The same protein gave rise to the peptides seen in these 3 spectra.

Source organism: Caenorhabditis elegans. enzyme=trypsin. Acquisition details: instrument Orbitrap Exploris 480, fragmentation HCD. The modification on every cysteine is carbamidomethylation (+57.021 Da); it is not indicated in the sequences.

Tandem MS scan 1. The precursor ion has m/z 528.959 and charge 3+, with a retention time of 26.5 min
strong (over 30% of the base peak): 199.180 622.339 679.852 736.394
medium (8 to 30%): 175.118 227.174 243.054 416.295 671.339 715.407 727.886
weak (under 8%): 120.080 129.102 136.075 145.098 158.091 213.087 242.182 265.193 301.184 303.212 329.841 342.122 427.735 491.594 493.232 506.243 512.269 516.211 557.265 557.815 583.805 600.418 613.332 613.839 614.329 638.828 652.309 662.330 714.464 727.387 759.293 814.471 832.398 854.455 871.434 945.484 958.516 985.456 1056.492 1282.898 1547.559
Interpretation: ILDERDENAILKR, 90%
Annotated peaks:
mz,ion
175.118,y1
303.212,y2
416.295,y3
265.193,y4++
600.418,y5
714.464,y6
557.815,y9++
622.339,y10++
679.852,y11++
736.394,y12++
227.174,b2
985.456,b8
493.232,b8++
1056.492,b9
158.091,y1-NH3
613.332,y10-H2O++
671.339,y11-NH3++
727.387,y12-H2O++
727.886,y12-NH3++
199.180,a2

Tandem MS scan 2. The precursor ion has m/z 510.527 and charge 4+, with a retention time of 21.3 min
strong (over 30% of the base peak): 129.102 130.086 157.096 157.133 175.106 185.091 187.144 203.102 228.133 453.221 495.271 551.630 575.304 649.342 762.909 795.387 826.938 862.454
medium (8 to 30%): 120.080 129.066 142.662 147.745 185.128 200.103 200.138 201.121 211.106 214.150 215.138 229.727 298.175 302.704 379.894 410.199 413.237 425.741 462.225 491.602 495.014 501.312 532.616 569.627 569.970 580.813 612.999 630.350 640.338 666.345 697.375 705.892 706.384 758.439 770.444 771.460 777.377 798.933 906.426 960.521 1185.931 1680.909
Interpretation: TTLAGANIHSISDKETRPK, 99%
Annotated peaks:
mz,ion
501.312,y4
630.350,y5
758.439,y6
960.521,y8
580.813,y10++
649.342,y11++
705.892,y12++
762.909,y13++
532.616,y14+++
826.938,y15++
551.630,y15+++
862.454,y16++
575.304,y16+++
612.999,y17+++
203.102,b2
129.102,y1-H2O
130.086,y1-NH3
640.338,y11-H2O++
697.375,y12-NH3++
185.091,b2-H2O
298.175,b3-H2O
175.106,a2
129.066,int. AG
157.133,int. LA-CO
185.128,int. LA
187.144,int. TL-CO
200.103,int. AGA
200.138,int. NI-CO
201.121,int. SI
215.138,int. TL
228.133,int. NI

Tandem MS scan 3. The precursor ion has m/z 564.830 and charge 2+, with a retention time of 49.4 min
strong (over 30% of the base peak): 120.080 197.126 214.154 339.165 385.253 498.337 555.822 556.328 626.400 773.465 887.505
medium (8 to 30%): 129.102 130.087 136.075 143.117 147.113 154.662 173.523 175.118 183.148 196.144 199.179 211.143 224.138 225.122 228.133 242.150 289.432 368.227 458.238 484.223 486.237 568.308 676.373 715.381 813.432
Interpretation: QLNFQIPLR, 99%
Annotated peaks:
mz,ion
175.118,y1
385.253,y3
498.337,y4
626.400,y5
773.465,y6
887.505,y7
242.150,b2
368.227,y3-NH3
224.138,b2-H2O
225.122,b2-NH3
339.165,b3-NH3
486.237,b4-NH3
214.154,a2
555.822,p-H2O++
183.148,int. IP-CO
211.143,int. IP
228.133,int. LN
120.080,immonium F
556.328,p-H2O++ 13C

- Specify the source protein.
  COP9 signalosome complex subunit 1 (csn-1, Q9GS00).

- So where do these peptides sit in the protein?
  QLNFQIPLR (154-162), ILDERDENAILKR (495-507), TTLAGANIHSISDKETRPK (526-544).

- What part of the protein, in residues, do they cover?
  Of the 601 residues in the protein, the peptides cover 41, or 7%.